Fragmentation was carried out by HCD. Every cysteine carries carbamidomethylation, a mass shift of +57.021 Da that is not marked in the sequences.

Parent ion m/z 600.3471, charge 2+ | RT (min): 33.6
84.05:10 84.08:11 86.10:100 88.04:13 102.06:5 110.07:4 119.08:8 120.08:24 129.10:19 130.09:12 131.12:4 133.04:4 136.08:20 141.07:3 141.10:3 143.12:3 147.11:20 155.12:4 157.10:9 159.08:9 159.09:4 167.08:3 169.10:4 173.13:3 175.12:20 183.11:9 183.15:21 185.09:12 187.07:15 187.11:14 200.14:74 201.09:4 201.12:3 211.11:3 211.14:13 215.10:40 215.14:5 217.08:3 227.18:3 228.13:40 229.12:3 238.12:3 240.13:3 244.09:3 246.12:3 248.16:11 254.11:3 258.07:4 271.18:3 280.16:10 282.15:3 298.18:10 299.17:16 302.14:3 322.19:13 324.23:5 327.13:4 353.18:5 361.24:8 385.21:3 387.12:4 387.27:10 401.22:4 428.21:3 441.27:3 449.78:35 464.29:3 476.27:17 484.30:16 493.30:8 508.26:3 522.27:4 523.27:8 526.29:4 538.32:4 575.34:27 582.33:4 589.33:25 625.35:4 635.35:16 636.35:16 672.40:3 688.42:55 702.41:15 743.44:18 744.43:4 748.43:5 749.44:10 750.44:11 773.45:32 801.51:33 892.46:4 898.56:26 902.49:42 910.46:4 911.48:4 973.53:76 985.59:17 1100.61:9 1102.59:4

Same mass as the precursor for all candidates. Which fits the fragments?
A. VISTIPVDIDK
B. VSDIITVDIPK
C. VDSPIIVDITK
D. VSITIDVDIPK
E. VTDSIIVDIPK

C, VDSPIIVDITK.

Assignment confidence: 99%
Annotation: 147.11 = y1, 248.16 = y2, 361.24 = y3, 476.27 = y4, 575.34 = y5, 688.42 = y6, 801.51 = y7, 898.56 = y8, 449.78 = y8^2+, 985.59 = y9, 493.30 = y9^2+, 1100.61 = y10, 215.10 = b2, 302.14 = b3, 625.35 = b6, 129.10 = y1-18, 130.09 = y1-17, 441.27 = y8-17^2+, 484.30 = y9-18^2+, 187.11 = a2, 280.16 = internal-SPI-18, 298.18 = internal-SPI, 324.23 = internal-PII, 538.32 = internal-PIIVD, 84.08 = immonium K-17, 86.10 = immonium L/I, 88.04 = immonium D